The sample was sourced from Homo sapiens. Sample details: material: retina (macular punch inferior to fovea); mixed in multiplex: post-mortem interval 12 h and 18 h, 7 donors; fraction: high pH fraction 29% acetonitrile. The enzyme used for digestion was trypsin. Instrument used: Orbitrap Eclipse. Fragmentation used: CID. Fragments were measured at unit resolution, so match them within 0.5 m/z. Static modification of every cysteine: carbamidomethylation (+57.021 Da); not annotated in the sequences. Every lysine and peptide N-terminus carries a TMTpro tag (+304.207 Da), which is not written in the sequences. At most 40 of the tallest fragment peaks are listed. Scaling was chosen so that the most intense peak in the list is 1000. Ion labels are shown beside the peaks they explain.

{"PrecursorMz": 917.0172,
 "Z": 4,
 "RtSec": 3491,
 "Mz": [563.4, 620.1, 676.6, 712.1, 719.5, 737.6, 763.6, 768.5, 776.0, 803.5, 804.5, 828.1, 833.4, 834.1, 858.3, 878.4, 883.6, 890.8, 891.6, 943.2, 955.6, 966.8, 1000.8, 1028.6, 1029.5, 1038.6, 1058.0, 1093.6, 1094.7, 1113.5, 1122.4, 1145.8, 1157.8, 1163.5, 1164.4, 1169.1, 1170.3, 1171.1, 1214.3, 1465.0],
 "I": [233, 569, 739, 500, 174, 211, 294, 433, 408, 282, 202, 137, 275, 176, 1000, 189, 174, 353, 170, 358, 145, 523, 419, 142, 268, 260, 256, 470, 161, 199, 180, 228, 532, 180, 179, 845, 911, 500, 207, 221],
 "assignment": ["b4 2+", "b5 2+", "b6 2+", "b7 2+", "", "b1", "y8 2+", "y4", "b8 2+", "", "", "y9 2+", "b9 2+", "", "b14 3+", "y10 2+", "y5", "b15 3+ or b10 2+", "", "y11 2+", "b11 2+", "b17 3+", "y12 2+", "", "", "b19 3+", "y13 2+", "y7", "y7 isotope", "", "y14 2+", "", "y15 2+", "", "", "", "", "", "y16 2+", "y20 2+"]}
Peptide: KPYQLIAQDN[Deamidated]ETEKPIDSETK
How sure: 0.98
Competing matches: n/a
Modifications: deamidation on N10
Precursor error: +1.2 ppm
Cleavages seen: 15 of 20
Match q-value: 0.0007
Protein match: Excitatory amino acid transporter 1 (SLC1A3, P43003)
Stretches of unproven order: P2-Q4, P15-I16, S18-E19, T20-K21